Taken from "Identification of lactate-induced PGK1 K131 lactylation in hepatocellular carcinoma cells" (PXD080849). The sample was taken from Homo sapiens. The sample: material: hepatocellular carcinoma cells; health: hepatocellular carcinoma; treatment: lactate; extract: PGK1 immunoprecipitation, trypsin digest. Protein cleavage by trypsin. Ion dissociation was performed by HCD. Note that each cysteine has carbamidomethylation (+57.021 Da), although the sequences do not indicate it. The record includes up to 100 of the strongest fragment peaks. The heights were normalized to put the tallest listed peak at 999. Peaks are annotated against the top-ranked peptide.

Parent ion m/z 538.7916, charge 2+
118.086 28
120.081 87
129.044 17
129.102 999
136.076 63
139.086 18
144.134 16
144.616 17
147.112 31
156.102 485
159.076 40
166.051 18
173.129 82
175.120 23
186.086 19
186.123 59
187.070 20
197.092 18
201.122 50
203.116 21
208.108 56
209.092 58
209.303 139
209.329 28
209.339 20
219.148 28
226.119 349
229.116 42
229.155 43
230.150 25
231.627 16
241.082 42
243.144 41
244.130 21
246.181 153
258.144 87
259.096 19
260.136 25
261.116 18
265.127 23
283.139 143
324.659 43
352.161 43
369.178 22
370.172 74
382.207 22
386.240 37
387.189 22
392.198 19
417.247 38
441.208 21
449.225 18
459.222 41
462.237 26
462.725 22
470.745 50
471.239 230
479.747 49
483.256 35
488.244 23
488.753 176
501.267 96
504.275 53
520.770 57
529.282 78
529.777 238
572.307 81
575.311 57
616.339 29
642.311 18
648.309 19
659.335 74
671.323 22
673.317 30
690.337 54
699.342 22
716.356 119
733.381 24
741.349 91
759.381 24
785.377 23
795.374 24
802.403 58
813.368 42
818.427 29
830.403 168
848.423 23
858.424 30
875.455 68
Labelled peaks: y1-18 = 129.10 | y1 = 147.11 | a2 = 230.15 | y2-18 = 244.13 | b2 = 258.14 | b3 = 386.24 | b4-18 = 483.26 | b4 = 501.27 | y4 = 504.28 | parent-18^2+ = 529.28 | parent-17^2+ = 529.78 | b5 = 572.31 | y5 = 575.31 | y6-17 = 673.32 | y6 = 690.34 | y7 = 818.43
Interpretation: KEKDALEDK with an M+1 precursor, tentative
Precursor neutral mass: 1075.569 Da (M+1 peak)